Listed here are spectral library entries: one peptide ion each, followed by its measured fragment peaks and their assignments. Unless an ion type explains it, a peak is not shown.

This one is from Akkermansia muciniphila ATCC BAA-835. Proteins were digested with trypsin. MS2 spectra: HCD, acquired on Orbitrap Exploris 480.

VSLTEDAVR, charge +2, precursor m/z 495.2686
- 159.113 23 a2
- 169.097 5 b2-H2O
- 175.119 15 y1
- 187.107 20 b2
- 282.181 8 b3-H2O
- 286.140 2 int DAV
- 302.172 3 int SLT
- 345.224 16 y3
- 345.673 3 y6^2
- 393.212 4 y7-H2O^2
- 402.215 3 y7^2
- 436.727 9 y8-H2O^2
- 460.251 19 y4
- 486.261 3 prec-H2O^2
- 589.293 38 y5
- 672.332 3 y6-H2O
- 690.341 100 y6
- 785.418 4 y7-H2O
- 803.425 59 y7
- 872.450 11 y8-H2O
- 890.457 71 y8
Assignment confidence: very strong

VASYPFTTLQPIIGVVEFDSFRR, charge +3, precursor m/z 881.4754
- 120.081 2 imm(F)
- 136.076 10 imm(Y)
- 143.117 5 a2
- 171.113 11 b2
- 175.119 4 y1
- 183.149 3 int PI-CO
- 211.145 2 int PI
- 217.133 7 int PF-CO
- 223.108 7 int SY-CO
- 240.134 14 b3-H2O
- 245.129 5 int PF
- 251.103 1 int SY
- 258.145 17 b3
- 328.165 2 int PFT-H2O
- 346.176 4 int PFT
- 403.197 6 b4-H2O
- 447.223 2 int PFTT
- 560.309 2 int PFTTL
- 565.320 7 y4
- 688.367 5 int PFTTLQ
- 767.924 22 y13^2
- 822.950 1 y14-H2O^2
- 823.447 5 y14-NH3^2
- 827.424 2 y6
- 831.952 11 y14^2
- 849.420 2 b8-H2O
- 888.497 11 y15^2
- 939.019 16 y16^2
- 981.037 2 y17-NH3^2
- 989.542 25 y17^2
- 1038.515 1 y8-NH3
- 1063.082 15 y18^2
- 1102.595 3 y19-H2O^2
- 1103.096 5 y19-NH3^2
- 1111.609 100 y19^2
- 1193.143 3 y20^2
- 1236.655 9 y21^2
- 1272.172 1 y22^2
- 1307.666 2 y11-NH3
- 1517.819 2 y13-NH3
- 1518.813 3 y13-NH3+i
- 1534.834 2 y13
Assignment confidence: very strong

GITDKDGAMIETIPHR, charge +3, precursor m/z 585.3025
- 104.053 17 imm(M)
- 143.117 32 a2
- 171.113 10 b2
- 175.119 20 y1
- 205.119 13 y3^2
- 254.150 10 b3-H2O
- 312.181 8 y2
- 367.701 5 y6-H2O^2
- 392.208 9 y3-NH3
- 409.230 100 y3
- 522.312 17 y4
- 623.362 56 y5
- 684.352 4 y12^2
- 734.389 13 y6-H2O
- 752.405 60 y6
- 758.366 28 b8
- 792.390 5 y14^2
- 792.896 7 y14^2+i
- 865.493 19 y7
- 871.403 7 b9-H2O
- 889.407 48 b9
- 996.543 4 y8
- 1002.487 9 b10
- 1214.567 4 b12-H2O
- 1232.584 4 b12
Assignment confidence: very strong

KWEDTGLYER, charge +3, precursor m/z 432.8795
- 136.075 22 imm(Y)
- 143.118 7 int GL-CO
- 158.092 2 b2^2
- 159.091 20 imm(W)
- 171.112 3 int GL
- 175.119 19 y1
- 234.116 7 y3^2
- 265.117 3 int YE-CO
- 286.149 3 y2-H2O
- 287.135 3 y2-NH3
- 290.658 2 y4^2
- 293.112 2 int YE
- 298.154 2 b2-NH3
- 304.162 21 y2
- 315.181 2 b2
- 321.647 5 b5-H2O^2
- 350.157 1 b6-H2O^2
- 403.148 2 int EDTG
- 407.195 3 b7-NH3^2
- 431.156 2 int WED
- 444.225 4 b3
- 450.196 5 y3-NH3
- 467.224 100 y3
- 541.239 2 b4-H2O
- 559.250 12 b4
- 580.308 18 y4
- 637.330 21 y5
- 642.287 4 b5-H2O
- 660.295 2 b5
- 689.324 4 a6
- 699.309 9 b6-H2O
- 717.319 22 b6
- 802.409 1 a7
- 812.395 2 b7-H2O
- 830.405 4 b7
Assignment confidence: very strong

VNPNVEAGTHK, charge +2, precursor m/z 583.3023
- 110.071 4 imm(H)
- 129.102 6 y1-H2O
- 130.087 1 y1-NH3
- 147.113 5 y1
- 184.108 3 int NP-CO
- 186.123 9 a2
- 197.092 13 b2-NH3
- 212.103 27 int NP
- 214.118 27 b2
- 283.178 1 a3
- 284.170 6 y2
- 294.145 1 b3-NH3
- 311.171 9 b3
- 385.219 3 y3
- 408.187 3 b4-NH3
- 424.233 3 y4-H2O
- 425.215 2 b4
- 428.220 3 y8^2
- 440.214 5 int PNVE
- 442.240 5 y4
- 467.741 8 y9-H2O^2
- 468.236 15 y9-NH3^2
- 476.746 100 y9^2
- 495.263 3 y5-H2O
- 507.259 1 b5-NH3
- 513.277 16 y5
- 524.288 1 b5
- 524.764 2 y10-H2O^2
- 525.255 7 y10-NH3^2
- 533.769 6 y10^2
- 574.787 3 prec-NH3^2
- 624.312 6 y6-H2O
- 642.320 24 y6
- 723.377 3 y7-H2O
- 741.388 24 y7
- 837.420 2 y8-H2O
- 838.407 4 y8-NH3
- 855.434 18 y8
- 934.471 5 y9-H2O
- 935.473 6 y9-H2O+i
- 952.485 64 y9
Assignment confidence: very strong